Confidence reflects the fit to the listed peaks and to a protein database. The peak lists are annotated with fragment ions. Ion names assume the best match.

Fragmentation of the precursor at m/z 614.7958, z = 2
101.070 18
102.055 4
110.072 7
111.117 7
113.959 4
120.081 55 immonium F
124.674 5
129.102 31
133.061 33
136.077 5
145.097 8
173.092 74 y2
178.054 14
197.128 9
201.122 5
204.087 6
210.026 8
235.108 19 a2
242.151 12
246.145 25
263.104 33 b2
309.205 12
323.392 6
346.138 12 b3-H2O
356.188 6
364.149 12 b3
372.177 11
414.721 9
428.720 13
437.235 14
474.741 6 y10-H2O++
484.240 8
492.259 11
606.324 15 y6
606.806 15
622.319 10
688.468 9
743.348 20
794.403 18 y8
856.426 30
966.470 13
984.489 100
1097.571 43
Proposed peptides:
* FDTASTGKTFPG, good
Chemical formula: C55H81N13O19
Precursor mass error: -0.1 ppm
Cleavages seen: 5 of 11
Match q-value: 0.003
Protein: Fibrinogen alpha chain (FGA, P02671)
Residues: 520-531
Observed mass: 1227.577 Da

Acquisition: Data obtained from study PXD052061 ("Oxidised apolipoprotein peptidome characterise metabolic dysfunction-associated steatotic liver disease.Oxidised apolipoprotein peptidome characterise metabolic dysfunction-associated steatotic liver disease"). Species sampled: Homo sapiens. Sample conditions: material: serum. Digestion protocol: none (no protease). The measurements were made on Q Exactive.